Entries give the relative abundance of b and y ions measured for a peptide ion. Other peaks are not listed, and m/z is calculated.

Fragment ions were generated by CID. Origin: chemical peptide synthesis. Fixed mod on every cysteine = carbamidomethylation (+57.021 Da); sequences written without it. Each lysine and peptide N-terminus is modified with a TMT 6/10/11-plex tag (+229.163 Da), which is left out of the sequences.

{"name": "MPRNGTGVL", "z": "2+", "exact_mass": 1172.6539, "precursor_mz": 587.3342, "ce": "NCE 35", "msms": [[231.170, 4, "y2"], [288.192, 2, "y3"], [358.706, 1, "y7^2+"], [361.211, 40, "b1"], [364.707, 10, "b4^2+"], [393.218, 4, "b5^2+"], [443.742, 8, "b6^2+"], [446.261, 11, "y5"], [458.263, 6, "b2"], [472.253, 30, "b7^2+"], [521.787, 61, "b8^2+"], [560.304, 3, "y6"], [614.365, 6, "b3"], [716.405, 2, "y7"], [728.407, 1, "b4"], [785.429, 1, "b5"], [813.458, 100, "y8"], [886.477, 3, "b6"], [943.498, 8, "b7"], [1042.567, 5, "b8"]]}

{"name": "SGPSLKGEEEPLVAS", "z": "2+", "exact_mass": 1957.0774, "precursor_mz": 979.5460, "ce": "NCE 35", "msms": [[374.224, 1, "b2"], [486.292, 2, "y5"], [558.308, 3, "b4"], [607.861, 6, "b8^2+"], [644.353, 1, "y10^2+"], [671.393, 2, "b5"], [672.382, 17, "b9^2+"], [736.904, 45, "b10^2+"], [744.377, 2, "y7"], [785.430, 18, "b11^2+"], [792.938, 3, "y13^2+"], [821.448, 2, "y14^2+"], [841.972, 56, "b12^2+"], [873.420, 3, "y8"], [891.506, 100, "b13^2+"], [927.025, 63, "b14^2+"], [930.441, 8, "y9"], [1028.651, 4, "b6"], [1214.714, 2, "b8"], [1287.699, 2, "y10"], [1343.757, 4, "b9"], [1472.800, 9, "b10"], [1641.890, 2, "y14"]]}

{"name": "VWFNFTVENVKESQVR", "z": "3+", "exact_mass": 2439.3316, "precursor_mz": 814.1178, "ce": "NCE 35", "msms": [[329.239, 18, "b1"], [488.293, 5, "y6^2+"], [489.278, 38, "y4"], [515.318, 14, "b2"], [537.827, 5, "y7^2+"], [594.849, 30, "y8^2+"], [659.370, 11, "y9^2+"], [662.386, 11, "b3"], [708.904, 9, "y10^2+"], [759.428, 16, "y11^2+"], [776.429, 20, "b4"], [832.962, 12, "y12^2+"], [889.984, 21, "y13^2+"], [912.016, 23, "b11^2+"], [923.498, 9, "b5"], [963.518, 25, "y14^2+"], [975.578, 14, "y6"], [976.538, 48, "b12^2+"], [1020.054, 9, "b13^2+"], [1024.545, 9, "b6"], [1056.557, 100, "y15^2+"], [1074.647, 11, "y7"], [1084.083, 12, "b14^2+"], [1123.614, 9, "b7"], [1133.617, 52, "b15^2+"], [1188.690, 12, "y8"], [1252.656, 16, "b8"], [1317.732, 4, "y9"], [1366.699, 4, "b9"], [1416.801, 2, "y10"], [1465.768, 4, "b10"], [1517.849, 2, "y11"], [1778.960, 2, "y13"]]}